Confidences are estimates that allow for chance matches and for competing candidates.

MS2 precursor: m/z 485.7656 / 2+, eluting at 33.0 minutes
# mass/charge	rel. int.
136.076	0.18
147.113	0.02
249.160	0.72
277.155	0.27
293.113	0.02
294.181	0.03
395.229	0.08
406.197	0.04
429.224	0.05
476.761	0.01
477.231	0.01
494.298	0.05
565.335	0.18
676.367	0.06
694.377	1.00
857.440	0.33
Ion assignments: {"147.113": "y1 +K", "294.181": "y2 +F", "395.229": "y3 +T", "494.298": "y4 +V", "565.335": "y5 +A", "694.377": "y6 +E", "857.440": "y7 +Y", "429.224": "y7++", "277.155": "b2 +LY", "406.197": "b3 +E", "477.231": "b4 +A", "676.367": "y6-H2O", "249.160": "a2", "476.761": "prec-H2O++", "293.113": "YE internal", "136.076": "Y immonium"}
Best candidate: LYEAVTFK
Estimated probability: 0.99
Modified residues: none
Molecular formula: C47H71N9O13
Error: -0.5 ppm
Share of listed intensity explained: 100%
Bond coverage: 7 of 7
Observed mass: 969.517 Da
Order not fixed by the main ion series: none

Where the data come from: The sample: run type: standard. For these spectra the fragmentation method was HCD. No biological sample was used; the peptides were synthesised.